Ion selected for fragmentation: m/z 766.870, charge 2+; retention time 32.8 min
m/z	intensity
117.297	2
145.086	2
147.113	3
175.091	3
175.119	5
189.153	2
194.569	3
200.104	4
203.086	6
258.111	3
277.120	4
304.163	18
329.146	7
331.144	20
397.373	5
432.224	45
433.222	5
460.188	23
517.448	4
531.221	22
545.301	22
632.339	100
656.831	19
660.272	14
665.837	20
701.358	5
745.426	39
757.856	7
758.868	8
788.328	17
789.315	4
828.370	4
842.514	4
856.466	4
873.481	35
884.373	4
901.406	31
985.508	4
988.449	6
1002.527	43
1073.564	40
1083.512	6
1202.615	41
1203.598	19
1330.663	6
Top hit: MAQEAEQISIQER
Est. probability: 0.90
Modified residues: none | Formula: C62H105N19O24S | From protein: Zinc finger CW-type PWWP domain protein 1 (ZCWPW1, Q9H0M4) | Location: 407-419 | Precursor neutral mass: 1531.725 Da
Interpreted peaks: 175.09 a2, 175.12 y1, 200.10 internal AQ, 203.09 b2, 258.11 internal QE, 304.16 y2, 329.15 internal AQE, 331.14 b3, 432.22 y3, 460.19 b4, 531.22 b5, 545.30 y4, 632.34 y5, 656.83 y11-18^2+, 660.27 b6, 665.84 y11^2+, 701.36 y12^2+, 745.43 y6, 788.33 b7, 856.47 y7-17, 873.48 y7, 884.37 b8-17, 901.41 b8, 985.51 y8-17, 988.45 b9, 1002.53 y8, 1073.56 y9, 1083.51 b10-18, 1202.62 y10, 1330.66 y11

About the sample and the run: Biological source: Homo sapiens. Fragmented by HCD.